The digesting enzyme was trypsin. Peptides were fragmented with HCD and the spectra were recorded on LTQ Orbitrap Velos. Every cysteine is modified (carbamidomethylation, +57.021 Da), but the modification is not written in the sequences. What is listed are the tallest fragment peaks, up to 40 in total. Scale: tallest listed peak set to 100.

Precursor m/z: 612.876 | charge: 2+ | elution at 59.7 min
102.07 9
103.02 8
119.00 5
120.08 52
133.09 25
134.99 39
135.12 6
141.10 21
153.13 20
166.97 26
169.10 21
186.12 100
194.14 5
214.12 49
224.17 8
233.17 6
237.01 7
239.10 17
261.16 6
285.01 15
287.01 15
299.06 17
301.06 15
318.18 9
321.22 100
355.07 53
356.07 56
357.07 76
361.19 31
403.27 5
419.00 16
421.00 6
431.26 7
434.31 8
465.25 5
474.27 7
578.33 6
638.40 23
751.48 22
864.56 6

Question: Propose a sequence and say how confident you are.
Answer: NVFLLGFIPAK(+6.02)
Conf.: 99%

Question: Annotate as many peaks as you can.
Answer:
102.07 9 ?
103.02 8 ?
119.00 5 ?
120.08 52 immonium F
133.09 25 ?
134.99 39 ?
135.12 6 y1-H2O
141.10 21 internal PA-CO
153.13 20 y1
166.97 26 ?
169.10 21 internal PA
186.12 100 a2
194.14 5 ?
214.12 49 b2
224.17 8 y2
233.17 6 internal FL-CO
237.01 7 ?
239.10 17 ?
261.16 6 internal FL
285.01 15 ?
287.01 15 ?
299.06 17 ?
301.06 15 ?
318.18 9 internal LGF
321.22 100 y3
355.07 53 ?
356.07 56 ?
357.07 76 ?
361.19 31 b3
403.27 5 ?
419.00 16 ?
421.00 6 ?
431.26 7 internal FLLG
434.31 8 y4
465.25 5 ?
474.27 7 b4
578.33 6 ?
638.40 23 y6
751.48 22 y7
864.56 6 y8